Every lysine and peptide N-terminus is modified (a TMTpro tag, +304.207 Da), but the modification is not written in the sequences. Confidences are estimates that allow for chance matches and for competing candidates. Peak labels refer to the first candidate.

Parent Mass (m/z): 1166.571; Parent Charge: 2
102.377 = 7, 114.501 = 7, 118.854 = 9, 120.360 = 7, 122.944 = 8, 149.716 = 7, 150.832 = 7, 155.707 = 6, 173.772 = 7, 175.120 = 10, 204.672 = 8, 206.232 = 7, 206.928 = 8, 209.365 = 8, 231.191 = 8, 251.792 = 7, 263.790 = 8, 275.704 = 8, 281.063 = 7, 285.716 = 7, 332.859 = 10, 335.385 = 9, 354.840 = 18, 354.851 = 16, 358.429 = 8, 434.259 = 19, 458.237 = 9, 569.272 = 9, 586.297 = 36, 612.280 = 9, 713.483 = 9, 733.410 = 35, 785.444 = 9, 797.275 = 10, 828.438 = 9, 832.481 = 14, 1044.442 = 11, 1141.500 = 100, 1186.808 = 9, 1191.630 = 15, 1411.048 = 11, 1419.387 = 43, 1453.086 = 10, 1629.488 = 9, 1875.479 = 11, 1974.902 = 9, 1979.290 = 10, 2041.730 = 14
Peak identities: 175.12: y1 | 434.26: b1 | 458.24: y4 | 569.27: y5-NH3 | 586.30: y5 | 733.41: b4 | 832.48: b5 | 1044.44: y9 | 1141.50: y10 | 1191.63: b8
Proposed peptide: ELADVLMDPPMDDQPGER (confidence 90%)
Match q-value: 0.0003 | Species: Mus musculus | Residues whose order the peaks leave open: L2-D4, L6-D8, P10-D13, P15-E17

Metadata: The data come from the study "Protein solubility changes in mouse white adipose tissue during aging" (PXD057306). The sample originates from Mus musculus. Recorded for this sample: run type: fraction series; material: white adipose tissue; fraction: basic pH reverse phase fraction 19. enzyme=trypsin. Spectra were acquired by HCD fragmentation; the instrument was Q Exactive HF.